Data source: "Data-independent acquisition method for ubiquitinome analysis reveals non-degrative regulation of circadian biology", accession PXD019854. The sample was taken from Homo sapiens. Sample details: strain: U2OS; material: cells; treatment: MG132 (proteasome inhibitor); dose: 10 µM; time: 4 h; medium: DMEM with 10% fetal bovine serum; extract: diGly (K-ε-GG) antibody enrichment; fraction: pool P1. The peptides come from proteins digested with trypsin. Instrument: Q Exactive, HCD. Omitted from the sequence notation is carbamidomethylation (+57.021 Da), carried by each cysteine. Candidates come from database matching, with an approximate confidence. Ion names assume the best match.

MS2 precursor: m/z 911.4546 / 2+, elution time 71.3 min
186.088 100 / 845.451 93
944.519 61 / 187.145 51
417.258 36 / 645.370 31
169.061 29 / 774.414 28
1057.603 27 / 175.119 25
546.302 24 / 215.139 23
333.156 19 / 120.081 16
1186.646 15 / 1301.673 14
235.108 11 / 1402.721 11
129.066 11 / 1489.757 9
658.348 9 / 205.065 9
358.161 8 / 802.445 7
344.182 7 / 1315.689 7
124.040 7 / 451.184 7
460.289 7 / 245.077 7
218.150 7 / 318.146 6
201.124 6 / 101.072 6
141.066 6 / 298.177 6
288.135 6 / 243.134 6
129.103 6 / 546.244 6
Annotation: immonium Q 101.07, immonium F 120.08, b2-NH3 169.06, y1 175.12, b2 186.09, internal-EL-CO 215.14, internal-FS 235.11, internal-EL 243.13, internal-DE 245.08, b3 333.16, internal-DEL 358.16, y2 417.26, internal-FSTD 451.18, y3 546.30, y4 645.37, y5 774.41, y6 845.45, y7 944.52, y8 1057.60, y9 1186.65, y10 1301.67, y11 1402.72, y12 1489.76
Suggested sequence: GQFSTDELVAEVEK[+114.0429]R (confidence 99%)
Monoisotopic mass: 1820.8905 Da
Share of listed intensity explained: 79%
Neutral mass: 1820.895 Da
Order not shown by the fragments: G1-Q2